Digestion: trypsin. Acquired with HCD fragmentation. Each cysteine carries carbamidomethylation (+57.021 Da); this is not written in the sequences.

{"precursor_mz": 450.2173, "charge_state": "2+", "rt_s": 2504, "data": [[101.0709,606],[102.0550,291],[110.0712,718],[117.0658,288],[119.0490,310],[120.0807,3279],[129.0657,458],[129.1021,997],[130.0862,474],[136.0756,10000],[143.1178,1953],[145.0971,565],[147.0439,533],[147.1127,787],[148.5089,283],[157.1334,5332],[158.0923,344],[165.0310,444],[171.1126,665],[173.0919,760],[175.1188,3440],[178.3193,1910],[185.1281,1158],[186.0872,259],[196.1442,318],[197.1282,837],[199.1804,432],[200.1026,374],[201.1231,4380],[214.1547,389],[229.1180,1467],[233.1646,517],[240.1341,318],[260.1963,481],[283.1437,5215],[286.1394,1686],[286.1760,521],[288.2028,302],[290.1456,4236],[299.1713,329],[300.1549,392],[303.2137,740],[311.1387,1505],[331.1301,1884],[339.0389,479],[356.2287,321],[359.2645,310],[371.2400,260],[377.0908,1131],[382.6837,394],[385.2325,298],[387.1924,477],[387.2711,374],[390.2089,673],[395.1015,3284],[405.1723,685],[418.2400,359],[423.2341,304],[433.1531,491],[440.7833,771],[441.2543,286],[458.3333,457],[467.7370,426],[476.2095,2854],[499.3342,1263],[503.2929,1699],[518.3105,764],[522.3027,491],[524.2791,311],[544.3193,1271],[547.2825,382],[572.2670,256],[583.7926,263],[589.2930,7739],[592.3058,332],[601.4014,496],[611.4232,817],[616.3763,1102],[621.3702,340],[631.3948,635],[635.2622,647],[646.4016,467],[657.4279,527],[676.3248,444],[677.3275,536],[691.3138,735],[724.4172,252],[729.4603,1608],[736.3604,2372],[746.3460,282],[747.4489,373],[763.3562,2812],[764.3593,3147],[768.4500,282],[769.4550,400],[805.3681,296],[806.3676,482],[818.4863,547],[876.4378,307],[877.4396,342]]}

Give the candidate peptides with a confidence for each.
1. YFLADDR	very high, 98%

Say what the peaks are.
- imm(Y), 136.0756
- y5, 589.2930
- a2, 283.1437
- y2, 290.1456
- y1, 175.1188
- imm(F), 120.0807
- y4, 476.2095
- y6, 736.3604
- b2, 311.1387
- y3, 405.1723
- y1-NH3, 158.0923
- y5-NH3, 572.2670
Likely co-fragmented peptide: AIDIGISEEDRK (3+), giving y1 147.1127, b2 185.1281, b3 300.1549, y2 303.2137, y3 418.2400, y4 547.2825, y5 676.3248, y6 763.3562, y7 876.4378